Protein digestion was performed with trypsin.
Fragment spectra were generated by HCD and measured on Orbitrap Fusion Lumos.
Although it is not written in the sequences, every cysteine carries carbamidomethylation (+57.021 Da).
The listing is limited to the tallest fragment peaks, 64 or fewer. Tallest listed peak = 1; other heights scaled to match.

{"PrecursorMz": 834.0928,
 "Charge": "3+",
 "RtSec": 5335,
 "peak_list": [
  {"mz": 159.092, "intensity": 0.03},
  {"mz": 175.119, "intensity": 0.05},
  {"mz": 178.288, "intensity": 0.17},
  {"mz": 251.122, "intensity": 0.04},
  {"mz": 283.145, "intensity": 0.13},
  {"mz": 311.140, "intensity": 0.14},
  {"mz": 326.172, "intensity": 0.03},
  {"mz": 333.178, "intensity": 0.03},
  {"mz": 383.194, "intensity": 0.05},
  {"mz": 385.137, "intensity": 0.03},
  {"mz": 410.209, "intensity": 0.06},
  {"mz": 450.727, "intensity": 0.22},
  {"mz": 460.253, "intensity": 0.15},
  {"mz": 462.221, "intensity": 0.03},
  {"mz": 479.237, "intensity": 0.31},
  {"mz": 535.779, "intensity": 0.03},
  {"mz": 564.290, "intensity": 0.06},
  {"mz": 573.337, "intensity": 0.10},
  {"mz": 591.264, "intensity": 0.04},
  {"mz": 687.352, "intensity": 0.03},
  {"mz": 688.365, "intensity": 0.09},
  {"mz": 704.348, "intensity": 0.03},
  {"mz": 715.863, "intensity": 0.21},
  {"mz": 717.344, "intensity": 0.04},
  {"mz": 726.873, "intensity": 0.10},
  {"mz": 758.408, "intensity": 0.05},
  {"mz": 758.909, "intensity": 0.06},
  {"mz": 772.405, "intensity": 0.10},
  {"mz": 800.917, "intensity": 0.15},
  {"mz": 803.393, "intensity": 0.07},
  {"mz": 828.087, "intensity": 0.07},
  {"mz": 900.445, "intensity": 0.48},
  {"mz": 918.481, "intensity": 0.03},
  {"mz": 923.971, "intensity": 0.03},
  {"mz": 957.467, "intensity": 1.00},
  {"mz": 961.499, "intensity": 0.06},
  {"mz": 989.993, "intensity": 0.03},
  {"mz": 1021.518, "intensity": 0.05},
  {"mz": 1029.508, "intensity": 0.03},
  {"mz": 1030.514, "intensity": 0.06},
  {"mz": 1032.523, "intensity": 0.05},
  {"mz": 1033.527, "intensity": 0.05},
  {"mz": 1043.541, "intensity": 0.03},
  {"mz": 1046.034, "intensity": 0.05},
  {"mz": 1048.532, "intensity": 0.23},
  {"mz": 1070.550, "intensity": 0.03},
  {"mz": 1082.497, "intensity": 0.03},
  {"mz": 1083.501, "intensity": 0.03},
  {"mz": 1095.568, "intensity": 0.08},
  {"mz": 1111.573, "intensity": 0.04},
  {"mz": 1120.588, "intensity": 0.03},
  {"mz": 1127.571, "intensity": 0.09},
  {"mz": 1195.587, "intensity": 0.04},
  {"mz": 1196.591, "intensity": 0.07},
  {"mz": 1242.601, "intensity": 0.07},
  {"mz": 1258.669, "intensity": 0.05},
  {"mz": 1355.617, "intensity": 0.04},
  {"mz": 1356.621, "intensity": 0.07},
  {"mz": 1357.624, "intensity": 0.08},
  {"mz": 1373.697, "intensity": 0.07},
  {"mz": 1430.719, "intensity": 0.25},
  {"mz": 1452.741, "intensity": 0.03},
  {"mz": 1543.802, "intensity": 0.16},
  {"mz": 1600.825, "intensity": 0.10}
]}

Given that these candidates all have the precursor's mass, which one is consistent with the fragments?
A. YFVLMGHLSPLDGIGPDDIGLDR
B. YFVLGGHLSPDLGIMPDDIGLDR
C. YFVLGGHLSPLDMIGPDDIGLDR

The answer is A.

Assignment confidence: 99%
Labelled peaks: {"y(1) +R": 175.12, "y(4) +GLD": 460.25, "y(5) +I": 573.34, "y(6) +D": 688.37, "y(7) +D": 803.39, "y(8) +P": 900.45, "y(8) 2+": 450.73, "y(9) +G": 957.47, "y(9) 2+": 479.24, "y(10) +I": 1070.55, "y(10) 2+": 535.78, "y(11) +G": 1127.57, "y(11) 2+": 564.29, "y(12) +D": 1242.60, "y(14) +PL": 1452.74, "y(14) 2+": 726.87, "y(18) 2+": 923.97, "y(20) 2+ +LM": 1046.03, "y(21) 2+ +V": 1095.57, "b(2) +YF": 311.14, "b(3) +V": 410.21, "b(8)": 961.50, "b(9) +S": 1048.53, "b(11) +PL": 1258.67, "b(12) +D": 1373.70, "b(12) 2+": 687.35, "b(13) +G": 1430.72, "b(13) 2+": 715.86, "b(14) +I": 1543.80, "b(14) 2+": 772.41, "b(15) +G": 1600.83, "b(15) 2+": 800.92, "b(9)-H2O": 1030.51, "a(2)": 283.15, "precursor-H2O 3+": 828.09, "internal-PLD": 326.17, "internal-PLDG": 383.19, "internal-GPDD": 385.14}